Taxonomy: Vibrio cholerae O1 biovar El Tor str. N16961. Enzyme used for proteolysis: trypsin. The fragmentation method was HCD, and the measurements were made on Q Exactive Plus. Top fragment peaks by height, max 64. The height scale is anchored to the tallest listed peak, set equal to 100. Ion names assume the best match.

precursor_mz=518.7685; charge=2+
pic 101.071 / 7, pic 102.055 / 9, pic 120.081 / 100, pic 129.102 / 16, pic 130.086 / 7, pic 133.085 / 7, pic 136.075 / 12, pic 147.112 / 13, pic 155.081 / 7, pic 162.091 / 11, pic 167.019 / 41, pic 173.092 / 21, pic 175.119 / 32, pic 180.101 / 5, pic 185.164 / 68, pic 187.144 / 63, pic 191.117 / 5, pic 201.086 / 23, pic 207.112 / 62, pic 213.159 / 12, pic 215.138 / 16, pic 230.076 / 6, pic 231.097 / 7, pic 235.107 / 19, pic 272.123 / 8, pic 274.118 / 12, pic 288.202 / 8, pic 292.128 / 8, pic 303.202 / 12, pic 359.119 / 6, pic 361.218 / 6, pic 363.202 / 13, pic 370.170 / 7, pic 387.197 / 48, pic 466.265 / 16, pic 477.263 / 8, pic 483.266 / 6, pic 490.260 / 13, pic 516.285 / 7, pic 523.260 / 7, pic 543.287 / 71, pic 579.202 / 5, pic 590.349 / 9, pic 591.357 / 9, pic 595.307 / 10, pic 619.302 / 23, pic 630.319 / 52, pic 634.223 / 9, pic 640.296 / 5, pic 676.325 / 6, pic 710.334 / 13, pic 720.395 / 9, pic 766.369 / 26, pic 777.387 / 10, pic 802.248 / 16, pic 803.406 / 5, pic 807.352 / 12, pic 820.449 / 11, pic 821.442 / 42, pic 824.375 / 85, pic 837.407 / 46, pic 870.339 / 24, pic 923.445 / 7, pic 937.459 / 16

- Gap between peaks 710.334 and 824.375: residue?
  The gap comes to 114.041. The residue that fits is asparagine (N), residue mass 114.043.

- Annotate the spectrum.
  147.112 [y1 +K]; 303.202 [y3 +GV]; 466.265 [y4 +Y]; 595.307 [y5 +E]; 710.334 [y6 +D]; 824.375 [y7 +N]; 937.459 [y8 +I]; 213.159 [b2 +VI]; 129.102 [y1-H2O]; 130.086 [y1-NH3]; 807.352 [y7-NH3]; 185.164 [a2]; 359.119 [int. NDE]; 102.055 [immonium E]; 136.075 [immonium Y]

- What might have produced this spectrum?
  {"VINDEYGVK": "confident"}